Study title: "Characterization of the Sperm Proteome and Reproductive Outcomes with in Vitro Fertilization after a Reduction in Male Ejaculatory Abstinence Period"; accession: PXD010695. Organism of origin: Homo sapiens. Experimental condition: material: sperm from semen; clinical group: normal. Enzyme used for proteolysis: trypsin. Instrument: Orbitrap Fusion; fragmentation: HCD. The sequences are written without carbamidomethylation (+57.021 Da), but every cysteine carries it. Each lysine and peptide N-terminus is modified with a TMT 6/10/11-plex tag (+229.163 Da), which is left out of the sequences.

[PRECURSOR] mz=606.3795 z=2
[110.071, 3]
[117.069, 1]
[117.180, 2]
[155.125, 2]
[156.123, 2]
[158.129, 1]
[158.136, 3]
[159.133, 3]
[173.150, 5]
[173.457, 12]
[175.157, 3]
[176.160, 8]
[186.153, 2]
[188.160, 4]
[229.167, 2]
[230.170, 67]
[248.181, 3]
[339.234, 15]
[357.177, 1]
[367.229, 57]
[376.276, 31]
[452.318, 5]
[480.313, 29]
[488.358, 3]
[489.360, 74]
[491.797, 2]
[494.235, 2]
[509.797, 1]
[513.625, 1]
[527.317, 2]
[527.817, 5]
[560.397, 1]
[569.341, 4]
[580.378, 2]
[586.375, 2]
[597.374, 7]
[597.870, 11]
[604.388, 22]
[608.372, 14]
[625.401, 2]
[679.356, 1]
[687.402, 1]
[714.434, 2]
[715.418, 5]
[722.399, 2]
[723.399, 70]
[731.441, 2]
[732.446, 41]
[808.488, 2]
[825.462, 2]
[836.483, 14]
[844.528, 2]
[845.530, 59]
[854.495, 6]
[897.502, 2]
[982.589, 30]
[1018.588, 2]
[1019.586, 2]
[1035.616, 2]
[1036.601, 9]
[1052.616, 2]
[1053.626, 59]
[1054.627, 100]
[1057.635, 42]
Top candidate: HLGN(+0.98)AIK [toss-up]
Neutral mass: 1210.744 Da
What each peak is: y1+ +K at 376.28, y2+ +I at 489.36, y3+ +A at 560.40, y5+ +GN(+0.98) at 732.45, y6+ +L at 845.53, b1+ +H at 367.23, b2+ +L at 480.31, b5+ +GN(+0.98)A at 723.40, b6+ +I at 836.48, y5-NH3+ at 715.42, a1+ at 339.23, a2+ at 452.32, a6+ at 808.49, prec-H2O++ at 597.37, prec-NH3++ at 597.87, LGN(+0.98)A internal at 357.18, immonium H at 110.07, cleaved tag at 230.17